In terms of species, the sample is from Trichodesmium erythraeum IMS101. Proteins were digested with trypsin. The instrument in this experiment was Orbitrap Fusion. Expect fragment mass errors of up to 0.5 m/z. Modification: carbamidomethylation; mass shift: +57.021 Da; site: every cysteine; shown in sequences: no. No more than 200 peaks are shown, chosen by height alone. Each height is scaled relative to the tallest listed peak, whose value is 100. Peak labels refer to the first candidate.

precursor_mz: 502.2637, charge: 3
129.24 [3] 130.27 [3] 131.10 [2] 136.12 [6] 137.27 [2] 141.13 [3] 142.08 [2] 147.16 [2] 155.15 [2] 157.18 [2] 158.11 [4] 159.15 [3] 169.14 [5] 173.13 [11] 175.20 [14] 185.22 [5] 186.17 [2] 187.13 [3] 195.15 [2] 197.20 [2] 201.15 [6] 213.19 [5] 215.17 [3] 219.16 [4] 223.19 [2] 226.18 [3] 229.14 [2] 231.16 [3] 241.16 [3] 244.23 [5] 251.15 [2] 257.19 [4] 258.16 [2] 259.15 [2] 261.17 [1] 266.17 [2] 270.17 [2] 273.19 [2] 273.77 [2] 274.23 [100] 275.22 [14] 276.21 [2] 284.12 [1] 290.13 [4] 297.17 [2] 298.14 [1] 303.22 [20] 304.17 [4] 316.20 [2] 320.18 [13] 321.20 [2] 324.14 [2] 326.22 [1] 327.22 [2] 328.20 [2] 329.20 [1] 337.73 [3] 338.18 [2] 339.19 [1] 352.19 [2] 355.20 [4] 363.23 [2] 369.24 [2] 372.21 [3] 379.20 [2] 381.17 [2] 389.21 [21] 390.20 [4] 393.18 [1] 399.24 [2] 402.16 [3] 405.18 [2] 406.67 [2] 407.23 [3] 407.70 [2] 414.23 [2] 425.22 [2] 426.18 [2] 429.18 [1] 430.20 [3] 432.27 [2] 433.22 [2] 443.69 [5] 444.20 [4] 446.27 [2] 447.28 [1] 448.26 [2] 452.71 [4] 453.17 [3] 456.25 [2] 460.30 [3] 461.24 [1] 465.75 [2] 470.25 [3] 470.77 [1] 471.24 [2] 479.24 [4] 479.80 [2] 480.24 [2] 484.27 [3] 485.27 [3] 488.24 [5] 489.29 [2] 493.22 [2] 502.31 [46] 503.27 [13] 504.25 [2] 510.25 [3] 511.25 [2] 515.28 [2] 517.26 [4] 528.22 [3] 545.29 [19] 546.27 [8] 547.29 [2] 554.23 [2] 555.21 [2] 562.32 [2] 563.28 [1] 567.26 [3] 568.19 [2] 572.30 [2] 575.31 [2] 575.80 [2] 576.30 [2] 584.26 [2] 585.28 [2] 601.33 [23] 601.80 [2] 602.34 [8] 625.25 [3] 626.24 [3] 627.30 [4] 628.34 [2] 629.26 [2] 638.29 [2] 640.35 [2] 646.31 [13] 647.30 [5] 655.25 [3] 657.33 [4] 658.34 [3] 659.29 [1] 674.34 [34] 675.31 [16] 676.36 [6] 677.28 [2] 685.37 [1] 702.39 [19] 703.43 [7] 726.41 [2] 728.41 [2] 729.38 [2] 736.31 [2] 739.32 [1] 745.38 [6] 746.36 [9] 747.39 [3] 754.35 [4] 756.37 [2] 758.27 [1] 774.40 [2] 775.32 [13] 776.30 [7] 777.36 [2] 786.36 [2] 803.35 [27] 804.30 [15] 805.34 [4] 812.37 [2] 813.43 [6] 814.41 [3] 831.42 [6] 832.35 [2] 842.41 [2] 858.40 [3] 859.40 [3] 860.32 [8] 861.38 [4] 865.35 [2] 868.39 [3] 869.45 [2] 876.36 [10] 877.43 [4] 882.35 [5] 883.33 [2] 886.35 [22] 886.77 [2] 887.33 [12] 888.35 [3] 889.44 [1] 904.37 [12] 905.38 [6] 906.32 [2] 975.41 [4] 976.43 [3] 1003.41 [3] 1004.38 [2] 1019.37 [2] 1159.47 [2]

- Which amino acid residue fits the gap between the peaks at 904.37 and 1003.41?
  The step is 99.04; valine (V) has residue mass 99.07 and matches it.

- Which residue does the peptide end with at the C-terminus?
  Arginine (R).

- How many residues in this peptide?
  Residue count: 13.

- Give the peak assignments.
  175.20 [y1]; 274.23 [y2]; 389.21 [y3]; 601.33 [y5]; 702.39 [y6]; 831.42 [y7]; 320.18 [b2]; 488.24 [b4]; 545.29 [b5]; 674.34 [b6]; 803.35 [b7]; 904.37 [b8]; 1003.41 [b9]; 484.27 [y4-H2O]; 303.22 [b2-NH3]; 399.24 [b3-H2O]; 470.25 [b4-H2O]; 886.35 [b8-H2O]; 390.20 [y3 isotope]; 489.29 [b4 isotope]; 546.27 [b5 isotope]; 675.31 [b6 isotope]; 703.43 [y6 isotope]; 804.30 [b7 isotope]; 832.35 [y7 isotope]; 905.38 [b8 isotope]; 1004.38 [b9 isotope]

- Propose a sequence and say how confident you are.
  - YRPAGEETVLDVR [99%]

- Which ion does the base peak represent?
  Ion: y2. m/z: 274.23. Corresponds to the last 2 residues (VR), charge 1+.

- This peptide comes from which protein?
  oligopeptidase A (Tery_4649, Q10VV5), residues 580 to 592.

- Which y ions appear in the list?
  y1, y2, y3, y5, y6 and y7.